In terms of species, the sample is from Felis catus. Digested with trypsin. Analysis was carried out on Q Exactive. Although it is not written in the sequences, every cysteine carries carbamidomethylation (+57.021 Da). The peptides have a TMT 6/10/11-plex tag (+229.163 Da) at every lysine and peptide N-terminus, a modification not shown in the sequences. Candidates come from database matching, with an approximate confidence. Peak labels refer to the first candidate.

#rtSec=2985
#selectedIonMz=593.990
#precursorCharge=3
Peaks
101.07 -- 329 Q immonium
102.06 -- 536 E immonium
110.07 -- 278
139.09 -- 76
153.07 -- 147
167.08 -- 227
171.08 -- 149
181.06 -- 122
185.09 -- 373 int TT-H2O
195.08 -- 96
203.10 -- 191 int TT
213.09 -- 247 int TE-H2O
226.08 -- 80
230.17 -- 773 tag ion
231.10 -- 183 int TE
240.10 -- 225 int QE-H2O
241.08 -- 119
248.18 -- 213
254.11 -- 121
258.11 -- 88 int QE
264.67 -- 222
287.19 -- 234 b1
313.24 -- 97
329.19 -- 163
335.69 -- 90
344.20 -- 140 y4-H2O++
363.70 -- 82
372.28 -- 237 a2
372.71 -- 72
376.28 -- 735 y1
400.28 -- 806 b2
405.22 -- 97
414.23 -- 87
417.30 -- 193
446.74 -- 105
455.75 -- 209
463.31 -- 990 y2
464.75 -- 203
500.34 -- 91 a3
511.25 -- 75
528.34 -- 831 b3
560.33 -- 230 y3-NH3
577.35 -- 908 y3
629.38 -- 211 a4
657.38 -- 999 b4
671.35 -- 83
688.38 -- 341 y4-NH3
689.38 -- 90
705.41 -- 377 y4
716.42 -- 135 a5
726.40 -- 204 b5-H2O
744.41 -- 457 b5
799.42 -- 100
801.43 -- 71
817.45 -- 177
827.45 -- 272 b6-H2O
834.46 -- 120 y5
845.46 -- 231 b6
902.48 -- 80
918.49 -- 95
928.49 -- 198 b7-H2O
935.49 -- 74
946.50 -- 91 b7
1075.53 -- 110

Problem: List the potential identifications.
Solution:
  GIQESTTEQNSK	very strong, 99%

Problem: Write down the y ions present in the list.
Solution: y1, y2, y3, y4 and y5.